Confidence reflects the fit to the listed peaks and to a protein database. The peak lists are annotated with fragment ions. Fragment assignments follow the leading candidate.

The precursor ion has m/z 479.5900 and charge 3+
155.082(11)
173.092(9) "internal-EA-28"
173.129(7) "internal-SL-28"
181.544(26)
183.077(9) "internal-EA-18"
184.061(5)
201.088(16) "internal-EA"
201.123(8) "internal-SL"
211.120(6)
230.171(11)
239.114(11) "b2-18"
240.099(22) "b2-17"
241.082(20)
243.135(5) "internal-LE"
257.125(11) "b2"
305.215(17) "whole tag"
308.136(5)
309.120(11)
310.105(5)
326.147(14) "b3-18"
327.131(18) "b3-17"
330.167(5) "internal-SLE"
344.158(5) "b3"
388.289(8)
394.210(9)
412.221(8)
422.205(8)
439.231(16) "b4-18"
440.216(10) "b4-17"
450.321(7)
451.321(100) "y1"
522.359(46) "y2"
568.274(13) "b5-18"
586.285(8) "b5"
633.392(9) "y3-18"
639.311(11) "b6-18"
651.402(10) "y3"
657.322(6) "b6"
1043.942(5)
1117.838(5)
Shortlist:
* QQSLEAEEAK(tmtpro), probability 99%
Modified residues: a TMTpro tag on K10
Calculated mass: 1435.7479 Da
Precursor mass error: +0.2 ppm
Intensity explained: 72%
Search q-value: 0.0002
Precursor neutral mass: 1435.748 Da
Order not shown by the fragments: L4-E5

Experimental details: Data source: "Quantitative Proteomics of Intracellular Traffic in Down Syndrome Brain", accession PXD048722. The sample was sourced from Mus musculus. Conditions of this sample: strain: Ts65Dn x B6C3F1 offspring; material: cerebral cortex synaptic fraction; extract: Triton-insoluble synaptic fraction. enzyme=trypsin. Run on Orbitrap Fusion.